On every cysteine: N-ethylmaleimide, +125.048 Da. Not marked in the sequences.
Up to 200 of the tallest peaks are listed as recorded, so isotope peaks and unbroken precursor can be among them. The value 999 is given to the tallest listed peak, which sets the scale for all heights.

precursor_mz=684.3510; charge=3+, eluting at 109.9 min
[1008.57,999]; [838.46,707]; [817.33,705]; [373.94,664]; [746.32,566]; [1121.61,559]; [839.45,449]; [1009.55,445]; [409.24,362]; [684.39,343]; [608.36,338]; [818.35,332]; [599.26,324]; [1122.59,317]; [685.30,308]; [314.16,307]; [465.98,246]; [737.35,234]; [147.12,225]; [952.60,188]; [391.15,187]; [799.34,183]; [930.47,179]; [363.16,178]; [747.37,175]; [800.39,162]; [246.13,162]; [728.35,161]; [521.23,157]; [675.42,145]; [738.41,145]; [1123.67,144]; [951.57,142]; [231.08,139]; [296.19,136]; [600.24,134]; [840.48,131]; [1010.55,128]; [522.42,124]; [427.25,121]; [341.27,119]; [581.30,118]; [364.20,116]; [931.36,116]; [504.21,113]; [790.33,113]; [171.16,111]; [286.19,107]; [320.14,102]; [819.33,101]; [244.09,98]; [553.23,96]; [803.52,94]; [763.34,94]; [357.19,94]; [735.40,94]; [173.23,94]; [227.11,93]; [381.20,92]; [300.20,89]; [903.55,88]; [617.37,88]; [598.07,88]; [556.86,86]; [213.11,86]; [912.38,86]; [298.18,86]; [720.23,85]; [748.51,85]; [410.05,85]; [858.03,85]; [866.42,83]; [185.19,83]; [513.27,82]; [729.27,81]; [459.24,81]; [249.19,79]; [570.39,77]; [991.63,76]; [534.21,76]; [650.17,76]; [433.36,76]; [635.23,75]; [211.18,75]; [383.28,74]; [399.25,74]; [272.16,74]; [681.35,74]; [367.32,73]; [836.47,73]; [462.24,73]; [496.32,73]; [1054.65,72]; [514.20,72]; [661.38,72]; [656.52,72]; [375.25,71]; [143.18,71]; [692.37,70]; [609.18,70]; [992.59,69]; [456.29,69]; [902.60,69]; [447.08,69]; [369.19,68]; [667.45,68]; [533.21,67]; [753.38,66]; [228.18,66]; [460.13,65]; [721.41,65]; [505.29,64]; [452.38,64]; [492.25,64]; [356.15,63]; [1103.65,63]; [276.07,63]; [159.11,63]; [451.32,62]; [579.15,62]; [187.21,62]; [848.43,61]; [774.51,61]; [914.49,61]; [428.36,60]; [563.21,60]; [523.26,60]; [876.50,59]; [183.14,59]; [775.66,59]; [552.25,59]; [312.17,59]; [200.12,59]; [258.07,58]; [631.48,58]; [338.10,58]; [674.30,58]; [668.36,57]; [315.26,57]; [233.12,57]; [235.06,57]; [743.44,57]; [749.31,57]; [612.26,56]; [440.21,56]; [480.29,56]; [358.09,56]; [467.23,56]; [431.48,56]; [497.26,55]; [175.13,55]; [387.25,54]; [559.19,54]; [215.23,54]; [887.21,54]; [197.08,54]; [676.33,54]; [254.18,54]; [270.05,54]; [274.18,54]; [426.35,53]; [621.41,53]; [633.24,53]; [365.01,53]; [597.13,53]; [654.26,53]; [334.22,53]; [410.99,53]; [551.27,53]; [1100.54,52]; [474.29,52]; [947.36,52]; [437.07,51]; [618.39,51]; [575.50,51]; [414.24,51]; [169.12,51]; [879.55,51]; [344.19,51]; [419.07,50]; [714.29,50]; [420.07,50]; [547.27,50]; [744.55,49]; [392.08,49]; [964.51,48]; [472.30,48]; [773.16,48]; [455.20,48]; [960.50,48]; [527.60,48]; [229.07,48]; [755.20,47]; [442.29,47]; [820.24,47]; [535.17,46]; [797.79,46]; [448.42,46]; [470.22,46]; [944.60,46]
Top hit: (+26)-EGTIGDM(ox)AILGITESFQVK
P(correct): 70%
Observed mass: 2050.031 Da
Marked peaks: {"147.12": "y(1)", "185.19": "a(2)", "213.11": "b(2)", "246.13": "y(2)", "286.19": "a(3)", "314.16": "b(3)", "357.19": "y(3)-NH3", "409.24": "b(4)-H2O or b(8)^2+", "427.25": "b(4)", "465.98": "b(9)^2+", "513.27": "b(10)-H2O^2+", "521.23": "y(4)", "581.30": "b(6)-H2O", "599.26": "b(6)", "600.24": "b(6) 13C", "608.36": "y(5)", "609.18": "y(5) 13C", "728.35": "b(7)-H2O", "729.27": "b(7)-H2O 13C", "737.35": "y(6)", "738.41": "y(6) 13C", "746.32": "b(7)", "747.37": "b(7) 13C", "799.34": "b(8)-H2O", "817.33": "b(8)", "818.35": "b(8) 13C", "838.46": "y(7)", "903.55": "b(17)^2+", "912.38": "b(9)-H2O", "930.47": "b(9)", "931.36": "b(9) 13C", "951.57": "y(8)", "1008.57": "y(9)", "1009.55": "y(9) 13C", "1100.54": "b(11)", "1121.61": "y(10)", "1122.59": "y(10) 13C"}

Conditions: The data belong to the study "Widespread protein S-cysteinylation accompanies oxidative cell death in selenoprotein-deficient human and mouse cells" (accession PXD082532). The study's record names Homo sapiens and Mus musculus. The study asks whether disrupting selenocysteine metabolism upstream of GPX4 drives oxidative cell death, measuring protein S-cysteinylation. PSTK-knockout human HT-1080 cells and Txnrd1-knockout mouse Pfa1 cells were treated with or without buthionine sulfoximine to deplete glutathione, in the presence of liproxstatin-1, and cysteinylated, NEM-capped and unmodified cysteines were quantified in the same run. Conditions of this sample: extract: in-gel tryptic digest. Protease used: trypsin. Fragmentation: HCD; instrument: Orbitrap Fusion Lumos. Fragment masses are of low resolution, good to about 0.5 m/z.